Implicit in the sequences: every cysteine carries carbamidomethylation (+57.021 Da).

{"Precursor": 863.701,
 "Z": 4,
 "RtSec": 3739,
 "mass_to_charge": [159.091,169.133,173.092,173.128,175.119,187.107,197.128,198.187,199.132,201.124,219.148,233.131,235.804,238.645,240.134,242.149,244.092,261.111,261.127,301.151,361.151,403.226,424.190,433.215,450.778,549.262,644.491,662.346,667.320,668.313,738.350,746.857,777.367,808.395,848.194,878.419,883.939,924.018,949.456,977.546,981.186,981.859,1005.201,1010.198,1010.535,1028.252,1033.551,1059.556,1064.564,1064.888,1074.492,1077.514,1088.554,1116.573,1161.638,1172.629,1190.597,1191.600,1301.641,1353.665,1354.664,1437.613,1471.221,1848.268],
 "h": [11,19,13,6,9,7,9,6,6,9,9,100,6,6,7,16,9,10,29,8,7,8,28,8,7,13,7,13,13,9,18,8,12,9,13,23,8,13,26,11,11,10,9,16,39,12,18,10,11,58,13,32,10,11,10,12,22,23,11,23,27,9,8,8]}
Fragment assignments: a2 = 233.131 | y28+++ isotope = 1010.535 | y10 = 1077.514 | b2 = 261.127 | b3 = 424.190 | y12 isotope = 1354.664 | y9 = 949.456 | y11 isotope = 1191.600 | y8 = 878.419 | y12 = 1353.665 | y11 = 1190.597 | y28+++ = 1010.198 | y6 = 662.346 | y5 = 549.262 | y7 = 777.367 | y27+++ = 981.186 | y29+++ = 1064.564 | b2-CH4SO = 197.128 | y1 = 175.119 | internal QAT = 301.151
Rank 1: M(+15.99)LYSSSFDALKKSLVGVQKYIQATDLSEASR
Est. probability: 0.90
Formula: C152H247N39O50S; Calculated monoisotopic mass: 3450.7705 Da; Cleavages seen: 12 of 30; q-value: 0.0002; Taxon: Drosophila melanogaster; Observed mass: 3450.775 Da

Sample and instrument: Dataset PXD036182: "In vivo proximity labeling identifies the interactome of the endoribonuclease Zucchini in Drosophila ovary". Sample origin: Drosophila melanogaster. Recorded for this sample: material: ovary; extract: streptavidin-enriched biotinylated peptides. Digestion: trypsin. Instrument: Orbitrap Eclipse; fragmentation: HCD.